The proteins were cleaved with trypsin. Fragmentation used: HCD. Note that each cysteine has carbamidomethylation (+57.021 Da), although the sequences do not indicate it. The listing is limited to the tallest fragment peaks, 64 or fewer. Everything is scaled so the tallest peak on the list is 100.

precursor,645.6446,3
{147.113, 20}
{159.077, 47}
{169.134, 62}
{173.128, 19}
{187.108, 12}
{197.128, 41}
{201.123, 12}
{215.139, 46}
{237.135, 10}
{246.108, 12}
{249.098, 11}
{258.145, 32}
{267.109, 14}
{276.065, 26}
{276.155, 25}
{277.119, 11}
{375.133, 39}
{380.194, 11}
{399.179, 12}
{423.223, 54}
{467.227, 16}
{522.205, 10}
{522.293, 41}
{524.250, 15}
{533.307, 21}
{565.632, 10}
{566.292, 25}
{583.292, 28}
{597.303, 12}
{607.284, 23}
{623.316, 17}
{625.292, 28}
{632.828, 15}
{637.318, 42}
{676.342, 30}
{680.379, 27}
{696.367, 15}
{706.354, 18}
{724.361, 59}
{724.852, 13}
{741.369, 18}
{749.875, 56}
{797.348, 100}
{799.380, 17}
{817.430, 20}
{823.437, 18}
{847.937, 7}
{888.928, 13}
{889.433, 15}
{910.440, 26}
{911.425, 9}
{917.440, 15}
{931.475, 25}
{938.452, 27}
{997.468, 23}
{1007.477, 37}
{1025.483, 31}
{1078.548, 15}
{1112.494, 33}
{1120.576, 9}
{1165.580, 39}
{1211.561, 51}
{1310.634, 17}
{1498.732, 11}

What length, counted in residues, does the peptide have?
Length: 17 residues.

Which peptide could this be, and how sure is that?
- TGSLEHVVDSLCDVFEK	confident, 99%

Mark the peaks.
147.113: y1
159.077: b2
173.128: int. SL-CO
201.123: int. SL
237.135: int. HV
246.108: b3
249.098: int. EH-H2O
258.145: y2-H2O
267.109: int. EH
276.065: int. CD
276.155: y2
277.119: int. FE
375.133: int. CDV
380.194: int. LEH
399.179: y6++
423.223: y3
467.227: int. SLEH
522.205: int. CDVF
522.293: y4
597.303: a6
607.284: b6-H2O
625.292: b6
637.318: y5
696.367: a7
706.354: b7-H2O
724.361: b7
797.348: y6
823.437: b8
888.928: y15++
889.433: y15++ iso1
910.440: y7
917.440: y16++
938.452: b9
997.468: y8
1007.477: b10-H2O
1025.483: b10
1112.494: y9
1120.576: b11-H2O
1211.561: y10
1310.634: y11

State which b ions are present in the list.
b2, b3, b6, b7, b8, b9 and b10.

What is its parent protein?
Putative glutamate--cysteine ligase 2 (Bd2263, Q6MKW4, Bdellovibrio bacteriovorus), residues 357 to 373.

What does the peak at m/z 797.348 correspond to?
The m/z 797.348 peak is y6, meaning the last 6 residues (CDVFEK), charge 1+.